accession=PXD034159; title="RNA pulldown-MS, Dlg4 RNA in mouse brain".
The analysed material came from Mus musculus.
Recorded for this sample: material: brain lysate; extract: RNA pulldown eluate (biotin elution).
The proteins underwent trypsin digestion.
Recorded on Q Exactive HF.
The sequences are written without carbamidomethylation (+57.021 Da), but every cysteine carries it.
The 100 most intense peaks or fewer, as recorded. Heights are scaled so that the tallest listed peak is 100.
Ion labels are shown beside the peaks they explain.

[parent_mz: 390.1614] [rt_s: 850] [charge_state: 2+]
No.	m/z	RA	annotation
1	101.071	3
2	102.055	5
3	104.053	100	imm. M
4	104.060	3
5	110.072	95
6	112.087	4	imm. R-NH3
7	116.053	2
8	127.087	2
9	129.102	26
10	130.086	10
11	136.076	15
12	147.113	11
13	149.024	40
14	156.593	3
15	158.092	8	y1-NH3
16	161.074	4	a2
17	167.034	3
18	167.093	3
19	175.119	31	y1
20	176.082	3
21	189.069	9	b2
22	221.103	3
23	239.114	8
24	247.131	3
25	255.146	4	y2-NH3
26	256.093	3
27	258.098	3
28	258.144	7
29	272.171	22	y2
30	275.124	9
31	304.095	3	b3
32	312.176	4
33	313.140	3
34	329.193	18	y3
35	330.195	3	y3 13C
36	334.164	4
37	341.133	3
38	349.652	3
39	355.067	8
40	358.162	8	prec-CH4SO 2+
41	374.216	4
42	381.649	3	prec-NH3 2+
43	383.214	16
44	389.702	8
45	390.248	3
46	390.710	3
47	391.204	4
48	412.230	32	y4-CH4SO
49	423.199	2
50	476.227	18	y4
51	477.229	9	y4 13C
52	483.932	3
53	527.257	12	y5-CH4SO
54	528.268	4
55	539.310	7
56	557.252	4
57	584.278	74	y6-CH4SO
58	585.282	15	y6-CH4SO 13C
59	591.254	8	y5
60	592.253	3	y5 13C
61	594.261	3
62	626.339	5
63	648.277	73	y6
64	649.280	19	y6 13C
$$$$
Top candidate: MGDM(ox)GPR
Confidence: 0.99
Chemical formula: C29H50N10O11S2
Calculated monoisotopic mass: 778.3102 Da
Precursor mass error: -2.5 ppm
Protein: Paraspeckle component 1 (Pspc1, Q8R326)
Protein's organism: Mus musculus
Order taken from the database: none